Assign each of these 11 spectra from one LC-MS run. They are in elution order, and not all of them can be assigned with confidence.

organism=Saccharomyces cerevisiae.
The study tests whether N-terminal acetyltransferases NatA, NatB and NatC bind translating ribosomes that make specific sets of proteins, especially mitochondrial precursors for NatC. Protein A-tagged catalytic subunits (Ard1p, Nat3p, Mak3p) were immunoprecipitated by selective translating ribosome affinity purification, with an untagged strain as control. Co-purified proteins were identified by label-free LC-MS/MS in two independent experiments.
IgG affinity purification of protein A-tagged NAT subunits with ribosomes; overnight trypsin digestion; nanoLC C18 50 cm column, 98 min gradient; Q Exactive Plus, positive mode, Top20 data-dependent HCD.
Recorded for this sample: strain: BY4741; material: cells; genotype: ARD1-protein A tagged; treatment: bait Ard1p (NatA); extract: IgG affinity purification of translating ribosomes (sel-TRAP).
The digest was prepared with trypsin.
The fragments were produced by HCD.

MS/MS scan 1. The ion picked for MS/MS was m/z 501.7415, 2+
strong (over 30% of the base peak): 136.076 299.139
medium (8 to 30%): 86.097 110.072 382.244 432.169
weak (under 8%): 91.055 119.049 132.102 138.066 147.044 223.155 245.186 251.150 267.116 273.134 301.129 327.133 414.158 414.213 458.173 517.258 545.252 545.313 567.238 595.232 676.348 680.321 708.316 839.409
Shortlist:
  YYMYHIL, probability 0.95
Mods: none
Formula: C50H67N9O11S
Precursor neutral mass: 1001.468 Da
Labelled peaks:
132.102 y1
245.186 y2
382.244 y3
545.313 y4
676.348 y5
839.409 y6
327.133 b2
458.173 b3
299.139 a2
223.155 int HI-28
251.150 int HI
273.134 int YH-28
301.129 int YH
414.213 int YHI
432.169 int MYH
545.252 int MYHI
595.232 int YMYH
86.097 imm(L/I)
110.072 imm(H)
136.076 imm(Y)

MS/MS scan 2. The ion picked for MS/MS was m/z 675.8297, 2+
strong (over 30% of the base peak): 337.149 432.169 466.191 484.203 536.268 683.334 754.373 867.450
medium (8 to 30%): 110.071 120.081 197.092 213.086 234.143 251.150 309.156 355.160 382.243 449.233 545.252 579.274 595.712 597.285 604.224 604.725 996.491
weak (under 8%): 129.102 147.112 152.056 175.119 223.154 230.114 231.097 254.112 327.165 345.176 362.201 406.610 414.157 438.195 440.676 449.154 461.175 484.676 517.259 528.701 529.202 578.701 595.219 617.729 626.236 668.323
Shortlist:
  VN(-nh3)GTELAFSSQSK, probability 0.70
  none of these, probability 0.30
Precursor neutral mass: 1349.645 Da
Labelled peaks:
147.112 y1
234.143 y2
362.201 y3
449.233 y4
536.268 y5
683.334 y6
754.373 y7
867.450 y8
996.491 y9
197.092 b2
254.112 b3
355.160 b4
484.203 b5
597.285 b6
668.323 b7
129.102 y1-18
345.176 y3-17
337.149 b4-18
466.191 b5-18
579.274 b6-18
327.165 a4
213.086 int TE-18
231.097 int TE
120.081 imm(F)

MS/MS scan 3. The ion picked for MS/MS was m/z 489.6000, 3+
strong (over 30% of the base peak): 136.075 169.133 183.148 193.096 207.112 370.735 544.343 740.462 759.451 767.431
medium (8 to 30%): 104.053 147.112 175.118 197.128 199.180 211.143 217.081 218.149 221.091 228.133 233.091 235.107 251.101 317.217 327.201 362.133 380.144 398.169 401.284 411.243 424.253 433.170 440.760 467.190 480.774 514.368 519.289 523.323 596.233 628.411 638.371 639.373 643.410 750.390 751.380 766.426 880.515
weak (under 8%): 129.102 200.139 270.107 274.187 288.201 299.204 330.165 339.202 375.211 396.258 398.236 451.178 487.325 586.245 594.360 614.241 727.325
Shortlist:
  AYYSEIPVGGLVAK, probability 0.99
Mods: none
Formula: C69H107N15O20
Precursor neutral mass: 1465.778 Da
Labelled peaks:
147.112 y1
218.149 y2
317.217 y3
487.325 y5
544.343 y6
643.410 y7
740.462 y8
370.735 y8^2
235.107 b2
398.169 b3
614.241 b5
727.325 b6
129.102 y1-18
200.139 y2-18
299.204 y3-18
467.190 b4-18
596.233 b5-18
207.112 a2
586.245 a5
169.133 int PV-28
183.148 int IP-28
197.128 int PV
211.143 int IP
217.081 int SE
228.133 int GGL
233.091 int YS-18
251.101 int YS
327.201 int VGGL
330.165 int SEI
362.133 int YSE-18
380.144 int YSE
424.253 int PVGGL
523.323 int PVGGLV
136.075 imm(Y)

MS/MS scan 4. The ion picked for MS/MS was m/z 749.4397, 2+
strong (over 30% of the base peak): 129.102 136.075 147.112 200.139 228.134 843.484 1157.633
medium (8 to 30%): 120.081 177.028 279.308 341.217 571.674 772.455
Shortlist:
  NLISQVAN(deam)GQVLIK, probability 0.75
  none of these, probability 0.25
Precursor neutral mass: 1496.865 Da
Labelled peaks:
147.112 y1
772.455 y7
843.484 y8
1157.633 y11
228.134 b2
341.217 b3
129.102 y1-18
200.139 a2

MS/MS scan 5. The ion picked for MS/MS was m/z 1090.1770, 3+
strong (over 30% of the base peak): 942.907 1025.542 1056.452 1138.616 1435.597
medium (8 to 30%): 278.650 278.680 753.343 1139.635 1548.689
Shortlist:
  NRPLSEISQISNDTYISEYSTDGNNSSFK via the M+2 peak, probability 0.60
  none of these, probability 0.40
Precursor neutral mass: 3267.509 Da (M+2 peak)
Labelled peaks:
753.343 y7
1056.452 y10
1435.597 y13
1548.689 y14
1025.542 b9
1138.616 b10

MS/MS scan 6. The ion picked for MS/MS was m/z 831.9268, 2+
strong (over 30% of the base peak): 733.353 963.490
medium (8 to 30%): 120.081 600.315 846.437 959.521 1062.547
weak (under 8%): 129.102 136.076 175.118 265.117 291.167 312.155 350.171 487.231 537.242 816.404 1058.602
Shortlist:
  GLSSDGSVIIPVDMSGK via the M+1 peak, probability 0.90
Mods: none
Formula: C70H120N18O26S
Precursor neutral mass: 1661.839 Da (M+1 peak)
Labelled peaks:
291.167 y3
537.242 y5
733.353 y7
846.437 y8
959.521 y9
1058.602 y10
816.404 b9
129.102 y1-18
312.155 int PVD

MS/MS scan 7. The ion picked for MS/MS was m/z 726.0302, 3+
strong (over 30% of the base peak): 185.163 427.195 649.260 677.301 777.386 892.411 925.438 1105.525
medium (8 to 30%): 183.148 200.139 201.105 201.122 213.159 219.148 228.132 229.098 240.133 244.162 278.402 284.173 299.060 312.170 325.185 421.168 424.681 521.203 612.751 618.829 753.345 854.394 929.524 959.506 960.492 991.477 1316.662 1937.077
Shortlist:
  VLPMYEQPLNVN(deam)GFNNTPK, probability 0.90
Mods: deamidation on N12
Formula: C98H150N24O30S
Precursor neutral mass: 2175.069 Da
Labelled peaks:
244.162 y2
777.386 y7
892.411 y8
991.477 y9
1105.525 y10
213.159 b2
185.163 a2
325.185 int PLN
421.168 int YEQ
521.203 int PMYE
649.260 int PMYEQ

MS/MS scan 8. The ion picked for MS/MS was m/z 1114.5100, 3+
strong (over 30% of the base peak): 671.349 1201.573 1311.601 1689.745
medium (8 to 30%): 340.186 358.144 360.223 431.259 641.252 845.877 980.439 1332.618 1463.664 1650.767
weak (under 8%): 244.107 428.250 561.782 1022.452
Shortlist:
  GWADKLPAGEDGNPLEPEMMSDEYYIAAAAK via the M+2 peak, probability 0.90
Mods: none
Formula: C147H219N35O50S2
Precursor neutral mass: 3340.508 Da (M+2 peak)
Labelled peaks:
360.223 y4
431.259 y5
1201.573 y11
1332.618 y12
1463.664 y13
1689.745 y15
244.107 b2
671.349 b6
1311.601 b13
1650.767 b16
340.186 int PLE
358.144 int PEM
428.250 int ADKL

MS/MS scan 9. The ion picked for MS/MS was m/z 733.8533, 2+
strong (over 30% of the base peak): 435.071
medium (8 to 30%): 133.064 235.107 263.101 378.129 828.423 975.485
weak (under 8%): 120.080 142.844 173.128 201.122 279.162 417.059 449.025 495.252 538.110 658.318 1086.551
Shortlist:
  DFDLFGLYGGYAK via the M+1 peak, probability 0.99
Mods: none
Formula: C71H96N14O20
Precursor neutral mass: 1465.692 Da (M+1 peak)
Labelled peaks:
495.252 y5
658.318 y6
828.423 y8
975.485 y9
263.101 b2
378.129 b3
201.122 y2-17
235.107 a2
120.080 imm(F)

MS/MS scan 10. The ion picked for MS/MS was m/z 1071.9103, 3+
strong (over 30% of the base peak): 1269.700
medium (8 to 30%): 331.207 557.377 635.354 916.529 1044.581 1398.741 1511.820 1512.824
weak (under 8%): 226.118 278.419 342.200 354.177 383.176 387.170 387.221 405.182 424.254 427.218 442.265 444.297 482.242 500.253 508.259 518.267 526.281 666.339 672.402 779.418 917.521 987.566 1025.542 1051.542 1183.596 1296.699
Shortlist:
  ISVSMP(ox)SIEVGTIGGGTVLEPQGAMLDLLGVR via the M+1 peak, probability 0.55
  ISVSM(ox)PSIEVGTIGGGTVLEPQGAMLDLLGVR via the M+1 peak, probability 0.35
Positional isomers that this scan does not fully resolve.
Precursor neutral mass: 3212.709 Da (M+1 peak)
Labelled peaks under the best match:
331.207 y3
444.297 y4
557.377 y5
672.402 y6
916.529 y8
987.566 y9
1044.581 y10
1269.700 y12
635.354 y12^2
1398.741 y13
1511.820 y14
387.221 b4
518.267 b5
500.253 b5-18
226.118 int PQ
342.200 int IEV
354.177 int PQGA
405.182 int SVSM
1512.824 y14 13C

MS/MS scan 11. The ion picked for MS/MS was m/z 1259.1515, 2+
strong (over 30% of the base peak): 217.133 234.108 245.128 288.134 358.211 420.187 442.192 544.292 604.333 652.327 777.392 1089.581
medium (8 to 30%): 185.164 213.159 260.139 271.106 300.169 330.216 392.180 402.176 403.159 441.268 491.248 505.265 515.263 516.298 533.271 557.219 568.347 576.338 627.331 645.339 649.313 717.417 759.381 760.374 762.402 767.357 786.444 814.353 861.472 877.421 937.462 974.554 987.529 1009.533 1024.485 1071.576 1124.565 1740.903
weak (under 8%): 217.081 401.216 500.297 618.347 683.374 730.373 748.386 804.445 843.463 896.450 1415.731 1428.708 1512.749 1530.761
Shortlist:
  IVLDYLSGLDPTQDPIPFIWTN, probability 0.99
Mods: none
Formula: C119H177N25O35
Precursor neutral mass: 2516.288 Da
Labelled peaks:
234.108 y2
420.187 y3
533.271 y4
777.392 y6
987.529 y8
1428.708 y12
213.159 b2
441.268 b4
604.333 b5
717.417 b6
804.445 b7
861.472 b8
974.554 b9
1089.581 b10
1415.731 b13
1530.761 b14
1740.903 b16
217.081 y2-17
402.176 y3-18
403.159 y3-17
515.263 y4-18
759.381 y6-18
786.444 b7-18
843.463 b8-18
1071.576 b10-18
1512.749 b14-18
185.164 a2
576.338 a5
217.133 int PF-28
245.128 int PF
260.139 int WT-28
288.134 int WT
300.169 int IW
358.211 int IPF
392.180 int LDY
401.216 int IWT
442.192 int DPTQ
491.248 int VLDY
505.265 int LDYL
544.292 int PFIW
568.347 int PIPFI
645.339 int PFIWT
652.327 int PTQDPI